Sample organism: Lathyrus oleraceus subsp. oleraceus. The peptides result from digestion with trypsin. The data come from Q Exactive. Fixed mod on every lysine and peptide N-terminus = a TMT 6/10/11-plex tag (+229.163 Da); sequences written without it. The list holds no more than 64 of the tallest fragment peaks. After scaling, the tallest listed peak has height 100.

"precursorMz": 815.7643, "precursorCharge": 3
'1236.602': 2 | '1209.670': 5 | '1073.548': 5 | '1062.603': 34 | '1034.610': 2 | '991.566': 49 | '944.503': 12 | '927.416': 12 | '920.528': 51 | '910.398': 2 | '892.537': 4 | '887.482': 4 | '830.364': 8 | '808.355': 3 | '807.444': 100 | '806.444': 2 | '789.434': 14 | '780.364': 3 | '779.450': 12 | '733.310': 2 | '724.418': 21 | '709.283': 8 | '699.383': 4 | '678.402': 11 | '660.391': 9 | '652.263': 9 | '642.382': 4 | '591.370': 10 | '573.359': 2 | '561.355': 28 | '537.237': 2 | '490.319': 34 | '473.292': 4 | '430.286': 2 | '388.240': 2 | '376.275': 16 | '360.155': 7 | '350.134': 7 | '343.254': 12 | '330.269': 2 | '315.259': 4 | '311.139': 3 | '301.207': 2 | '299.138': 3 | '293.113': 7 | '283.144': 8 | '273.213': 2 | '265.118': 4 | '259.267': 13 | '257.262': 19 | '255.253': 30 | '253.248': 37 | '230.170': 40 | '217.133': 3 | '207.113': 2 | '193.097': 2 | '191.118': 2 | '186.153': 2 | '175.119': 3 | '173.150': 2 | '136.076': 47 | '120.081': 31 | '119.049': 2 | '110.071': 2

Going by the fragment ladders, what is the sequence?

With m/z 815.7643 and charge 3+, the precursor has a neutral mass of 2444.271 Da.

Series: y; read from: C-terminus; start: water plus a proton (19.018):
y1 376.275: +357.257 = K(+229.16)
y3 561.355: +185.080 = a mass that would fit A + N, or G + Q
y4 724.418: +163.063 = Y
y5 887.482: +163.064 = Y
y6 944.503: +57.021 = G
y7 1073.548: +129.045 = E
y8 1236.602: +163.054 = Y
Between the last y ion and the whole peptide (MH+): 1208.68 = a stretch of undetermined residues

b ions, from the N-terminus, starting at a proton (1.007):
b1 343.254: +342.247 = L/I with the terminal +229.16
b2 490.319: +147.065 = F
b3 591.370: +101.051 = T
b4 678.402: +87.032 = S
b5 807.444: +129.042 = E
b6 920.528: +113.084 = L/I
b7 991.566: +71.038 = A
b8 1062.603: +71.037 = A
b9 1209.670: +147.067 = F

Reading, N- to C-terminus: LFTSELAAFYEGYY[185.080 Da]K (unresolved stretches are given as masses). Any L could be I.

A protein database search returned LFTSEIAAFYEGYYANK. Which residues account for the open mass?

AN weighs 185.080, for the gap of 185.080.
Its calculated mass is 2444.267 Da, and the precursor gives 2444.271.

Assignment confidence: secure, 99%
Peak labels:
120.08,imm. F
136.08,imm. Y
230.17,cleaved tag
265.12,internal-YE-CO
283.14,internal-FY-CO
293.11,internal-YE
311.14,internal-FY
315.26,a1
343.25,b1
350.13,internal-YEG
376.28,y1
473.29,y2-NH3
490.32,b2
561.36,y3
573.36,b3-H2O
591.37,b3
660.39,b4-H2O
678.40,b4
724.42,y4
779.45,a5
789.43,b5-H2O
807.44,b5
887.48,y5
892.54,a6
920.53,b6
944.50,y6
991.57,b7
1034.61,a8
1062.60,b8
1073.55,y7
1209.67,b9
1236.60,y8